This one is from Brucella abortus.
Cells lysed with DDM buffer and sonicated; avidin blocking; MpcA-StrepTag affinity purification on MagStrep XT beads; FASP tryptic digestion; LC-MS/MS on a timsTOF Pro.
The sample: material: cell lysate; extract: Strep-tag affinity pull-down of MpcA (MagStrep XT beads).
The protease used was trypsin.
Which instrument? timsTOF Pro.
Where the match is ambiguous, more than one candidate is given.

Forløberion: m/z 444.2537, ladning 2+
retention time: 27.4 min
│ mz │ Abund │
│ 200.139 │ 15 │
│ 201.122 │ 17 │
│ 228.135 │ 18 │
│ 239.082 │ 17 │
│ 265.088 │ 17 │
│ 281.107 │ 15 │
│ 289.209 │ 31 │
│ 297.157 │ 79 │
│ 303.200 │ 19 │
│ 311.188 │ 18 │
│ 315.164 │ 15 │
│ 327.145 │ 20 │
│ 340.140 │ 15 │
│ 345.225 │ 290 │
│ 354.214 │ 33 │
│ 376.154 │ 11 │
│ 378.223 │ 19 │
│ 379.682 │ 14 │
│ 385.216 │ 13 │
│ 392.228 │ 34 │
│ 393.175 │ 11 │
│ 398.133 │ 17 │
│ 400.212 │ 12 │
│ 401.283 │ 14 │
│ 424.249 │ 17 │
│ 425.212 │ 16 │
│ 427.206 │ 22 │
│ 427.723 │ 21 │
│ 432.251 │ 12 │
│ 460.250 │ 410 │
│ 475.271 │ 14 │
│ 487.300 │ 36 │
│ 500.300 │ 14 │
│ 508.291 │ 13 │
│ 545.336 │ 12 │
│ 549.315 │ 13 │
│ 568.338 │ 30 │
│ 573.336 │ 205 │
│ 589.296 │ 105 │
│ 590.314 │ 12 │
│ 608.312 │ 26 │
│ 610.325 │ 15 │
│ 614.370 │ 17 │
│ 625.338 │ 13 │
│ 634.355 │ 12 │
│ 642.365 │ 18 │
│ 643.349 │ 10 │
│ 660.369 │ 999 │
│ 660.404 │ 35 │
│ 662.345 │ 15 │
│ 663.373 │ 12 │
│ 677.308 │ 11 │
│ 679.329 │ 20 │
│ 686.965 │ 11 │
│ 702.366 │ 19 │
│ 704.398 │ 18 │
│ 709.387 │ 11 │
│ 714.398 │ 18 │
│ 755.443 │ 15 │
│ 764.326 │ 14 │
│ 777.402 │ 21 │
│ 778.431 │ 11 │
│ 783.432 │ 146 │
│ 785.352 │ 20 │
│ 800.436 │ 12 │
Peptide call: NISLN[+0.9840]GLR (prob. 0.95)
Modifications: deamidation on N5 | Molecular formula: C37H66N12O13 | Intensity explained: 65% | Backbone bonds with an ion: 4 of 7 | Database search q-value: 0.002 | Neutral mass: 886.493 Da | Order not fixed by the main ion series: N1-I2, G6-R8
Assignments: y3 = 345.225; y4 = 460.250; y5 = 573.336; y6 = 660.369; b2 = 228.135; b3 = 315.164; y6-H2O = 642.365; y6-NH3 = 643.349; y7-H2O = 755.443; y7-H2O^2 = 378.223; b3-H2O = 297.157; a2 = 200.139; internal IS = 201.122